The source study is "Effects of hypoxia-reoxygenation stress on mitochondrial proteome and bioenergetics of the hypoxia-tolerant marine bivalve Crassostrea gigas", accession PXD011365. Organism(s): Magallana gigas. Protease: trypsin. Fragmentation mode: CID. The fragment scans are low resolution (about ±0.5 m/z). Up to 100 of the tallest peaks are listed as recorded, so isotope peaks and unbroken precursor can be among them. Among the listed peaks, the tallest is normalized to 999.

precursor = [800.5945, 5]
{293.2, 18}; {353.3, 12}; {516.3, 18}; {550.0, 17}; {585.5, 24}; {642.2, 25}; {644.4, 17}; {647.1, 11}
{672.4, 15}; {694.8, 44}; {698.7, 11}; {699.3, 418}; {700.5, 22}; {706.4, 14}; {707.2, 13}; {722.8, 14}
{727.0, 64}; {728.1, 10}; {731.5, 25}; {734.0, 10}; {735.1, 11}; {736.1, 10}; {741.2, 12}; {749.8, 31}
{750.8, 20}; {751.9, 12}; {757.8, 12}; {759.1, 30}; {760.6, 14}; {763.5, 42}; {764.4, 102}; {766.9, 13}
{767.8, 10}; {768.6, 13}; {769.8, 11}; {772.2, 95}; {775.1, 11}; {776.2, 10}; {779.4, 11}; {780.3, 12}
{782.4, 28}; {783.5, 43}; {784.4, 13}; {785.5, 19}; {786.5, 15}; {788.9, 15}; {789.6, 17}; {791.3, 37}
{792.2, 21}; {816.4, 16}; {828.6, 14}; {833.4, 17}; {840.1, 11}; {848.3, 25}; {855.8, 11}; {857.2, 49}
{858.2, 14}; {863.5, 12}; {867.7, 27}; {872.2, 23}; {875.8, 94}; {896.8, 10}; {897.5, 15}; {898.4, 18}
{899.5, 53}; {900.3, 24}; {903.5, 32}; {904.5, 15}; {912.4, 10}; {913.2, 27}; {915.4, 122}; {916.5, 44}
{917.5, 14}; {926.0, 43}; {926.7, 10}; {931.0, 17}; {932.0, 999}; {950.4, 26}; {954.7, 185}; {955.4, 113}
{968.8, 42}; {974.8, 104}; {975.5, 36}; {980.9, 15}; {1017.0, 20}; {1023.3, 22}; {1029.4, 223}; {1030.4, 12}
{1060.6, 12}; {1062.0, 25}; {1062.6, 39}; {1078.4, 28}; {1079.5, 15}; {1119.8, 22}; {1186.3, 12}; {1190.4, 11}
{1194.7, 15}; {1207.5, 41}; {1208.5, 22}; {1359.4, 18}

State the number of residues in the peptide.
Residues: 38.

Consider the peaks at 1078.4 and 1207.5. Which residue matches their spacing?
It works out to 129.1, which fits glutamate (E) (residue mass 129.0).

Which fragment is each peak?
585.5 (y12(2+)), 875.8 (y25(3+)), 915.4 (b9), 974.8 (y28(3+)), 1078.4 (b10), 1079.5 (b10 13C), 1207.5 (b11), 1208.5 (b11 13C)

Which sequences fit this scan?
1) SPPAYQDGVYEPAGQDRPNPFTISEIAHKGESGLGSAR - very strong

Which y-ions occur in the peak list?
y12, y25 and y28.

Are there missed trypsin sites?
Total missed: 1 (after K29).